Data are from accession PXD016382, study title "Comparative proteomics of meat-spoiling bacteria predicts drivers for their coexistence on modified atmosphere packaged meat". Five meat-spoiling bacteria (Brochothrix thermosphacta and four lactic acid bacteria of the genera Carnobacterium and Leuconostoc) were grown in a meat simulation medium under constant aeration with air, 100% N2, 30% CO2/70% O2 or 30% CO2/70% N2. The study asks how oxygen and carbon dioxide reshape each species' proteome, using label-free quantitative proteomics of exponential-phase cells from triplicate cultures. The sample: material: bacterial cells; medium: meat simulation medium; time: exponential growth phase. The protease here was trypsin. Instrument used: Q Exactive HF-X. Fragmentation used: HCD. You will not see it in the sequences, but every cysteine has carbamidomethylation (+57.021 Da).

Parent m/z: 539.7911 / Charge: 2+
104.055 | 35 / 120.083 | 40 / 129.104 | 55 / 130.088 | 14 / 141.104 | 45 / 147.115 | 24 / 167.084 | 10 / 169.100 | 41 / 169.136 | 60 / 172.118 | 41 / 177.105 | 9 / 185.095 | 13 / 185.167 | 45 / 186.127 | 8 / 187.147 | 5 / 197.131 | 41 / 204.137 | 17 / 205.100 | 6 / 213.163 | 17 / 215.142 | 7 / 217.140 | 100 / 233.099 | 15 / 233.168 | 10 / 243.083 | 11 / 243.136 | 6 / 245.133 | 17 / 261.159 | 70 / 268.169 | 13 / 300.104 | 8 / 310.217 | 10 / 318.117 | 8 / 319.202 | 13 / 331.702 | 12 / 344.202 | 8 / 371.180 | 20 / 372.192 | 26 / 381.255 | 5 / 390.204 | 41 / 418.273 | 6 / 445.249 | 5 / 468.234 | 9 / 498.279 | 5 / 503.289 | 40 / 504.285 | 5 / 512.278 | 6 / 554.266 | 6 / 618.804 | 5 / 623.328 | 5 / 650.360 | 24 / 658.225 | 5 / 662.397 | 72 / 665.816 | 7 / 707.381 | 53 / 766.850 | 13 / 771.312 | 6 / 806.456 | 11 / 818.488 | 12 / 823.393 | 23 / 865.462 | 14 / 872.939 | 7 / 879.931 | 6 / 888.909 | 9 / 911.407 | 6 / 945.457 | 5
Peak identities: 147.115 [y1], 319.202 [y3], 418.273 [y4], 662.397 [y6], 331.702 [y6++], 818.488 [y8], 318.117 [b3], 129.104 [y1-H2O], 130.088 [y1-NH3], 243.083 [b2-H2O], 300.104 [b3-H2O], 233.099 [a2], 344.202 [internal-VPF], 445.249 [internal-PFVT], 104.055 [M immonium], 120.083 [F immonium]
Peptide: EMGVPFVTAK, probability 0.99
Theoretical neutral mass: 1077.5529 Da
Share of listed intensity explained: 26%
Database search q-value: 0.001
Precursor neutral mass: 1077.568 Da
Stretches of unproven order: E1-M2, P5-F6, T8-A9